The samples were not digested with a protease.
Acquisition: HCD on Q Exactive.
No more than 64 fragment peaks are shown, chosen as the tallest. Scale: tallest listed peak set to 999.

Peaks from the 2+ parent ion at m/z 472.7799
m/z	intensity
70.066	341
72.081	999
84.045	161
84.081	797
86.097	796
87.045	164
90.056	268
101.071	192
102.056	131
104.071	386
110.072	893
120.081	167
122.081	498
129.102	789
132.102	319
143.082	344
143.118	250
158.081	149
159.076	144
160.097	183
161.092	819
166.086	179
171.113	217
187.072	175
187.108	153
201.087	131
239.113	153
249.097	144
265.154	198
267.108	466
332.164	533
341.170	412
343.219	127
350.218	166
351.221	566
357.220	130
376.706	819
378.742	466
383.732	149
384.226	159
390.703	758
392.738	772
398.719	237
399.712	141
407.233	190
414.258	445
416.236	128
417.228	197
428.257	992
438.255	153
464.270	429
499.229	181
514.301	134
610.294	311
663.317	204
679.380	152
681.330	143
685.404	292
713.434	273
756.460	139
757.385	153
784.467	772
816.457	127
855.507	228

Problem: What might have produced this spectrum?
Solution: KERISVAAA (0.99)

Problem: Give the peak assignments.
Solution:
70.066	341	?
72.081	999	V immonium
84.045	161	E-H2O immonium
84.081	797	K-NH3 immonium
86.097	796	L/I immonium
87.045	164	?
90.056	268	y1
101.071	192	?
102.056	131	E immonium
104.071	386	?
110.072	893	?
120.081	167	?
122.081	498	?
129.102	789	?
132.102	319	?
143.082	344	y2-H2O
143.118	250	?
158.081	149	?
159.076	144	?
160.097	183	?
161.092	819	y2
166.086	179	?
171.113	217	?
187.072	175	?
187.108	153	?
201.087	131	?
239.113	153	?
249.097	144	?
265.154	198	?
267.108	466	?
332.164	533	?
341.170	412	?
343.219	127	?
350.218	166	?
351.221	566	?
357.220	130	b6++
376.706	819	?
378.742	466	?
383.732	149	b7-H2O++
384.226	159	b7-NH3++
390.703	758	?
392.738	772	b7++
398.719	237	?
399.712	141	?
407.233	190	?
414.258	445	?
416.236	128	?
417.228	197	?
428.257	992	b8++
438.255	153	?
464.270	429	prec-NH3++
499.229	181	?
514.301	134	?
610.294	311	?
663.317	204	?
679.380	152	?
681.330	143	?
685.404	292	?
713.434	273	b6
756.460	139	?
757.385	153	?
784.467	772	b7
816.457	127	y8
855.507	228	b8